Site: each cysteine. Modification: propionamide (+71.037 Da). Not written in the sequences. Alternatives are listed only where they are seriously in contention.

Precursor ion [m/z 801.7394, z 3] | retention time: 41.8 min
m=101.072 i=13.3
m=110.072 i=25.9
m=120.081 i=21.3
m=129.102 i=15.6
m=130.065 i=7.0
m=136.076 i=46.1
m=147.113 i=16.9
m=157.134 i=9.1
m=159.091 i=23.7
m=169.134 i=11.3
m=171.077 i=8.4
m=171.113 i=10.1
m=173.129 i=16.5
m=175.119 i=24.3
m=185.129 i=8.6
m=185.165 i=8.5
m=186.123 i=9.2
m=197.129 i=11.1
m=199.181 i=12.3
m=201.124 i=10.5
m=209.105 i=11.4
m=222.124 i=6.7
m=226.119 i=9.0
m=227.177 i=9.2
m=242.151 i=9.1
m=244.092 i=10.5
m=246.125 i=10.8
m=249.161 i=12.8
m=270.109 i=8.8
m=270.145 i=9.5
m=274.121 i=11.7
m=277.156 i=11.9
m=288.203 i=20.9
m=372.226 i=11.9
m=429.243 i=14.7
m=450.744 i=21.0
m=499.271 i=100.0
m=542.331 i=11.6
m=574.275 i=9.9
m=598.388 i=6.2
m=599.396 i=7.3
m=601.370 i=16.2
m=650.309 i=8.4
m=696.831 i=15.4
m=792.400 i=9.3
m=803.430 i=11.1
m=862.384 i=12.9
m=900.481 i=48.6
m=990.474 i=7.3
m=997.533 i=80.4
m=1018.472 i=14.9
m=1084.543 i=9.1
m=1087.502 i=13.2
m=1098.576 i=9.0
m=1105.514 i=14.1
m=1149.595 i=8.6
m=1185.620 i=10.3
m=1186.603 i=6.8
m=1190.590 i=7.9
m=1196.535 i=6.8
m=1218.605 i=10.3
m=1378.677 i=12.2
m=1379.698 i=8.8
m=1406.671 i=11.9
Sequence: GSYWRPDGVSLSTPPSDALEIR 0.99
PTMs: none; Theoretical neutral mass: 2402.1866 Da; Error: +4.0 ppm; Intensity explained: 57%; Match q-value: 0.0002; Observed mass: 2402.196 Da; Residues the ladder does not order: G1-R5, P6-D7, G8-V9, S16-D17, A18-E20
Interpreted peaks: 499.27 [y9++], 997.53 [y9], 900.48 [y8], 136.08 [immonium Y], 175.12 [y1], 159.09 [immonium W], 450.74 [y8++], 288.20 [y2], 173.13 [int(SL-CO)], 601.37 [y5], 1018.47 [b9], 1105.51 [b10], 1087.50 [b10-H2O], 862.38 [b7], 1378.68 [a13], 1406.67 [b13], 803.43 [y7], 201.12 [int(SL)], 1185.62 [y11], 1218.61 [b11], 157.13 [int(AL-CO)], 1098.58 [y10], 270.11 [int(PDG)], 185.13 [int(AL)], 650.31 [b5]

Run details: Digestion: trypsin. Acquisition was done on Q Exactive.